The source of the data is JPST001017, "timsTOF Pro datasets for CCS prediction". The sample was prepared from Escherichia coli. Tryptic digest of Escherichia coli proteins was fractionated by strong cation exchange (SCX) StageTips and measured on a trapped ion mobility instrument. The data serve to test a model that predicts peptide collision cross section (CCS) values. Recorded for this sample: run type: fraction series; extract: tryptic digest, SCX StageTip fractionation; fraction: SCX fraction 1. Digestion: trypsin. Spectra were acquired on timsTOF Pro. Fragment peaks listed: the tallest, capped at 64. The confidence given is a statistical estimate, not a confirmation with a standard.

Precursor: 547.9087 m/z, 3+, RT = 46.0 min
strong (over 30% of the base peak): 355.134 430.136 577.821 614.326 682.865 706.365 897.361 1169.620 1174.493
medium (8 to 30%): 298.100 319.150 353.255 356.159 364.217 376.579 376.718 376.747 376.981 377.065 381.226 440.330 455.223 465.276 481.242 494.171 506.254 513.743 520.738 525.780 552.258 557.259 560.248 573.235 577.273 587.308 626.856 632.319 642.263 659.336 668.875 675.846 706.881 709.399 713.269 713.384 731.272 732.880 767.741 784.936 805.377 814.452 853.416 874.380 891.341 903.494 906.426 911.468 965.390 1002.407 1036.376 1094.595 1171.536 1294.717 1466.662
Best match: [Gln->pyro-Glu]-QENIHYEC[Carbamidomethyl]FGPHK
Probability correct: 90%
Mods: cyclisation to pyroglutamate on the N-terminus and carbamidomethylation on C8
Elemental formula: C73H100N20O22S
Error: +0.1 ppm
Bond coverage: 4 of 12
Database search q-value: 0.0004
Neutral mass: 1640.704 Da
Stretches of unproven order: Q1-I4, H5-Y6, C8-G10, P11-K13
Peak identities: y3 = 381.226, y7 = 874.380, b7 = 897.361, y9 = 1174.493